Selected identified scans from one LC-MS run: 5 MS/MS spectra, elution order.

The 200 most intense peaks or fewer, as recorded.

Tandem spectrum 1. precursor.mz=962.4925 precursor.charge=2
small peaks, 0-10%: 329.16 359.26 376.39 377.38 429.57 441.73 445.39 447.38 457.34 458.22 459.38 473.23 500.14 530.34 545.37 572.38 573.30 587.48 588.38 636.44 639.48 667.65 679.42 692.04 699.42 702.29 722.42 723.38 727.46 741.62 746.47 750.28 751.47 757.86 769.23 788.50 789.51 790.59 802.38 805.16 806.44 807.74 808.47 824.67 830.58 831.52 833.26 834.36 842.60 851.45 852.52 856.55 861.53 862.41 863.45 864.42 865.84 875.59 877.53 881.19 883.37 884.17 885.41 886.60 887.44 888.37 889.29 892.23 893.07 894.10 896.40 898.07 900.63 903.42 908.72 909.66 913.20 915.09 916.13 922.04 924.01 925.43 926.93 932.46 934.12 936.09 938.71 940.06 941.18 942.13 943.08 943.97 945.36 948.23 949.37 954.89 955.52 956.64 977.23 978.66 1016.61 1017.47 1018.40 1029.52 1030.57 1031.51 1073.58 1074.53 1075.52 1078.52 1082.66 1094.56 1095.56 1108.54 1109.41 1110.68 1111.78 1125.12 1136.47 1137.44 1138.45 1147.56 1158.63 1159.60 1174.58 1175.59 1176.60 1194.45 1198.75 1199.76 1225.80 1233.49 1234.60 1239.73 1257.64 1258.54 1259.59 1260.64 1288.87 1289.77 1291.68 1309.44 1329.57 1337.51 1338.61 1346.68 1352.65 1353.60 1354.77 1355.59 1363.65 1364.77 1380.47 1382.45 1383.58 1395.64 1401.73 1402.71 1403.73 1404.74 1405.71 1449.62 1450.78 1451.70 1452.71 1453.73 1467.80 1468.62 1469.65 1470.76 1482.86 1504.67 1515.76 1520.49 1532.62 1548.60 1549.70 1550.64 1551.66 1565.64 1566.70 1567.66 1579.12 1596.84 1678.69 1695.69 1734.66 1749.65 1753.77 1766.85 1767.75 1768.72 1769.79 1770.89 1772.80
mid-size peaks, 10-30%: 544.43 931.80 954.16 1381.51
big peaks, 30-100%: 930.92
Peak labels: y1 +K(tmt) 376.39, y3 +PA 544.43, y5 +PF 788.50, y7 +GC(nem) 1073.58, y8 +T 1174.58, b5 750.28, b6 +T 851.45, b8 +GC(nem) 1136.47, b10 +PF 1380.47, a5 722.42, y3 isotope 545.37, y5 isotope 789.51, b6 isotope 852.52, b8 isotope 1137.44
Best candidate: (tmt)-ENGGYTGC(nem)PFPAK(tmt) (confidence 90%)
Mods: a TMT 6/10/11-plex tag on the N-terminus, N-ethylmaleimide on C8 and a TMT 6/10/11-plex tag on K13
Calculated monoisotopic mass: 1922.9602 Da

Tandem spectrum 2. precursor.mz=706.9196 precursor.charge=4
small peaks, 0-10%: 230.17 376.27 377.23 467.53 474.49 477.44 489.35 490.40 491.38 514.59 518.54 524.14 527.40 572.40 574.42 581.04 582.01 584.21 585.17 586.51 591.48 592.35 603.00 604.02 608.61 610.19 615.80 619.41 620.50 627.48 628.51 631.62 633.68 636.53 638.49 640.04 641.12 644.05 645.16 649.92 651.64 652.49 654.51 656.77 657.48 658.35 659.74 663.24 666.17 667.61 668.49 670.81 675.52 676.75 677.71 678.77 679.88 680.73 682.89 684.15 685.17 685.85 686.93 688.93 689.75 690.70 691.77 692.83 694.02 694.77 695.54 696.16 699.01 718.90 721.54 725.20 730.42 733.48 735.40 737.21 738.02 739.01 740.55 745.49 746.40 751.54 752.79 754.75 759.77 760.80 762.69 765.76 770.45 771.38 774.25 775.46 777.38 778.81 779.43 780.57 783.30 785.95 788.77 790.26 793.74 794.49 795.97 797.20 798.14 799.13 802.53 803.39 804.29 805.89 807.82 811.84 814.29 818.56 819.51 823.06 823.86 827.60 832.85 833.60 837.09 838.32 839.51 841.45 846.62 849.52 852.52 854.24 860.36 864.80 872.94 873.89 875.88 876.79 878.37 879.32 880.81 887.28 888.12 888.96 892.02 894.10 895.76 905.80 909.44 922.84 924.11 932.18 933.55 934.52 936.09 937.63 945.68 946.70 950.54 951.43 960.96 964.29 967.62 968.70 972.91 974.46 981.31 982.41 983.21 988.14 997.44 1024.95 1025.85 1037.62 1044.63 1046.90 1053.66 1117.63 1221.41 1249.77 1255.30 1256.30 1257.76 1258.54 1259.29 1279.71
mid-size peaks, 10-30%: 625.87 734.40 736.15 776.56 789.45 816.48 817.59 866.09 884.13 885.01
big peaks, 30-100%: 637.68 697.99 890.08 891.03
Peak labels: y1 +K(tmt) 376.27, y2 +K(tmt) 733.48, y7^2+ 637.68, y10^3+ +K(tmt)ED 625.87, y12^3+ +SE 697.99, y13^3+ +D 736.15, b3 +(tmt)-FLE 619.41, b4 +D 734.40, b6 +SE 950.54, b7^2+ +K(tmt) 654.51, b9^2+ +ED 776.56, b11^2+ +LN 890.08, b4 isotope 735.40
Best candidate: (tmt)-FLEDSEK(tmt)EDLNITVK(tmt)K(tmt) (confidence 99%)
Mods: a TMT 6/10/11-plex tag on the N-terminus, a TMT 6/10/11-plex tag on K7, a TMT 6/10/11-plex tag on K15 and a TMT 6/10/11-plex tag on K16
Calculated monoisotopic mass: 2823.6405 Da

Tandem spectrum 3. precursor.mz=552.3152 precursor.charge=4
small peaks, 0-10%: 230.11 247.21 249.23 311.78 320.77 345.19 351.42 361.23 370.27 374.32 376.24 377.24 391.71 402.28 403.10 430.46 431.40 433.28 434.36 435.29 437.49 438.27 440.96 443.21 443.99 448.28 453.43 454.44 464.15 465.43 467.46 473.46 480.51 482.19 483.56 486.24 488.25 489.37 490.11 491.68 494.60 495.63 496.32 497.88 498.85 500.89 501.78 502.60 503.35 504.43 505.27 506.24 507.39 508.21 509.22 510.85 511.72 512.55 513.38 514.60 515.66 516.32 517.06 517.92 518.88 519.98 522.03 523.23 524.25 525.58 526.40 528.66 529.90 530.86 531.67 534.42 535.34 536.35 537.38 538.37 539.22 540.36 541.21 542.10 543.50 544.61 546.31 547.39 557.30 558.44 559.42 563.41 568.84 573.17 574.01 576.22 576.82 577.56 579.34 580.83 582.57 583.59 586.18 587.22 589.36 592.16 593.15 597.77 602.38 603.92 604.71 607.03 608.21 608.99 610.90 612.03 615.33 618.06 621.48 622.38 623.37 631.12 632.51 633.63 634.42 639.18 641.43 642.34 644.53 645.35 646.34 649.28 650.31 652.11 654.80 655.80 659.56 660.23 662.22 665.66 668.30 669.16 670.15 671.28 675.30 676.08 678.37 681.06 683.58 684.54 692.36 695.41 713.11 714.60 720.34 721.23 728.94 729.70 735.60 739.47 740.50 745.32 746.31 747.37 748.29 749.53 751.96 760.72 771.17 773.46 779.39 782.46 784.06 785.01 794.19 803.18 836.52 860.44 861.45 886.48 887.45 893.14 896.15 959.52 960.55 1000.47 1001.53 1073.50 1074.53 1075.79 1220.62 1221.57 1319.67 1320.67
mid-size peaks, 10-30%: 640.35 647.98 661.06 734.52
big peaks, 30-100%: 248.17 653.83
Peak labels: b8^2+ 603.92, b9^2+ +N 661.06, y6-H2O 739.47, y11-H2O 1319.67, y5-H2O or b14^3+ 640.35, y6-H2O isotope 740.50, y11-H2O isotope 1320.67
Best candidate: (tmt)-LFLHESIHNEVVDRLR (confidence 98%)
Mods: a TMT 6/10/11-plex tag on the N-terminus
Calculated monoisotopic mass: 2205.2221 Da

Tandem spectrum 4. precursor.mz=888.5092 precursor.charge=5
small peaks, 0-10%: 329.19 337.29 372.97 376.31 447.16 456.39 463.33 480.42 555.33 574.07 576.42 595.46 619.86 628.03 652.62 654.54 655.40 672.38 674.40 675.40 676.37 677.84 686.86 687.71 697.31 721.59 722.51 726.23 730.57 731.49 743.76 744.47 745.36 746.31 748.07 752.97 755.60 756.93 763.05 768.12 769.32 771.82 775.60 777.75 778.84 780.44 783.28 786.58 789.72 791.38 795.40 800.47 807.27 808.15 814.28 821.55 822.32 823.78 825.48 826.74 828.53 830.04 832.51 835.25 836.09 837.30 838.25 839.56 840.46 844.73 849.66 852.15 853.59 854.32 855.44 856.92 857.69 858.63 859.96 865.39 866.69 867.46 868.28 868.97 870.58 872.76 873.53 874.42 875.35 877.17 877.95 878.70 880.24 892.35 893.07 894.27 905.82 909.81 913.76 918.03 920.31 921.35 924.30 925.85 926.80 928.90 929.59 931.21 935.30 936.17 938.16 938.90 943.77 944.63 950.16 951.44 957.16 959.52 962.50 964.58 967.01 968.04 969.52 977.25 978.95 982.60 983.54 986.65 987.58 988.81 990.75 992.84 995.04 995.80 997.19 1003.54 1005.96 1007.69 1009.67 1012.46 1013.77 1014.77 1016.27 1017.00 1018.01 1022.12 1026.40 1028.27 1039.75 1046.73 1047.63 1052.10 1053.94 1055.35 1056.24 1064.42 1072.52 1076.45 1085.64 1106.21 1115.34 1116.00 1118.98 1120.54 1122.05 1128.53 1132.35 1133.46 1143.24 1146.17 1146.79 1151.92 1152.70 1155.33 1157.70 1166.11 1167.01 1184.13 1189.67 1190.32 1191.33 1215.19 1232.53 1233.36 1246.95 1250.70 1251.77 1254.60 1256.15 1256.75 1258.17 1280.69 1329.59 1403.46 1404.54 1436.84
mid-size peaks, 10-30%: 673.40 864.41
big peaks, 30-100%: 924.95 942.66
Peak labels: y4 673.40, y5 +A 744.47, y6 +E 873.53, y7 +L 986.65, y16^2+ 1055.35, b14^2+ 892.35, b28^3+ 1151.92, b30^3+ +LE 1232.53, b31^3+ +A 1256.15, b5-NH3 942.66, y4 isotope 674.40, y5 isotope 745.36, y6 isotope 874.42, b5-NH3 isotope 943.77, y7 isotope 987.58
Best candidate: (tmt)-VGSEK(tmt)PGATSSPLLPPDHTPK(tmt)PSGAEQVLEAPLSK(tmt) (confidence 90%)
Mods: a TMT 6/10/11-plex tag on the N-terminus, a TMT 6/10/11-plex tag on K5, a TMT 6/10/11-plex tag on K21 and a TMT 6/10/11-plex tag on K35
Calculated monoisotopic mass: 4437.4931 Da

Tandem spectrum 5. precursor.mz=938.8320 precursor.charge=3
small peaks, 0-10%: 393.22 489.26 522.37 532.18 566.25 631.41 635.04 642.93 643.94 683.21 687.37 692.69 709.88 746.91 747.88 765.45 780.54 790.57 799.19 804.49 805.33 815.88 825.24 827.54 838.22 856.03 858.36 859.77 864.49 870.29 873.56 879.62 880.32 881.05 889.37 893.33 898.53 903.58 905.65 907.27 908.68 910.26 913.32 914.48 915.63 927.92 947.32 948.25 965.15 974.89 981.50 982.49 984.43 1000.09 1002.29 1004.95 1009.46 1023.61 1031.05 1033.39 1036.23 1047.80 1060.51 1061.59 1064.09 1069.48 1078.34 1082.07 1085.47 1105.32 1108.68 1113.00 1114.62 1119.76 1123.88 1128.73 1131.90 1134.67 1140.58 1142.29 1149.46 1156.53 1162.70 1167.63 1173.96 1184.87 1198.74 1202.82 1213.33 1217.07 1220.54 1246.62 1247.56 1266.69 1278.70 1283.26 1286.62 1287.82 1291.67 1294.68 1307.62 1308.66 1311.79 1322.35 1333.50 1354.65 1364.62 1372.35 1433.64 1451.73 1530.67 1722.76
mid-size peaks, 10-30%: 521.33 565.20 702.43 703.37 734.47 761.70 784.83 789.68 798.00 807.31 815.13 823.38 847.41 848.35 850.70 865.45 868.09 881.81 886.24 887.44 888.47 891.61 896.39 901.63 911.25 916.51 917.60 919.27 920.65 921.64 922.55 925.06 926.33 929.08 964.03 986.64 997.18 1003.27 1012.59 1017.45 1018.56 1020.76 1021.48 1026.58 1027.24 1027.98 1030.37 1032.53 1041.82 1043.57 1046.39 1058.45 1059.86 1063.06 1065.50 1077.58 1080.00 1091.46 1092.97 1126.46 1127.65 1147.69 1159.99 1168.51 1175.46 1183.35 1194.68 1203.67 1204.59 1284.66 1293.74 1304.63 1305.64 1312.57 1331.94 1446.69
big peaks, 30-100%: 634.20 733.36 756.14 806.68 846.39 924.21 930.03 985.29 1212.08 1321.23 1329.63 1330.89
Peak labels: y7 858.36, y9 +AN 1043.57, y10 +I 1156.53, y11 +Q 1284.66, y11^2+ 642.93, y13^2+ +PE 756.14, y14^2+ +T 806.68, y16^2+ +C(nem)E 985.29, y19^2+ +LVI 1147.69, y20^2+ +A 1183.35, y21^2+ +G 1212.08, b1 +(tmt)-Y 393.22, b3 +GA 521.33, b4 +L 634.20, b5 +V 733.36, b6 +I 846.39, b8 +C(nem)E 1203.67, b9 +T 1304.63, b11 +PE 1530.67, b9-H2O 1286.62, b4 isotope 635.04, b5 isotope 734.47, b6 isotope 847.41, b8 isotope 1204.59, b9 isotope 1305.64
Best candidate: (tmt)-YGALVIC(nem)ETPEQIANLEEVGRR (confidence 90%)
Mods: a TMT 6/10/11-plex tag on the N-terminus and N-ethylmaleimide on C7
Calculated monoisotopic mass: 2813.4585 Da

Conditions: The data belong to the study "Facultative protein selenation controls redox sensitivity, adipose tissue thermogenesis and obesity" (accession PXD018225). The sample was obtained from Mus musculus. Proteins were proteolysed with trypsin. The instrument was LTQ Orbitrap Velos, and the fragmentation method was CID. Low-resolution MS/MS; allow 0.5 m/z on fragment masses.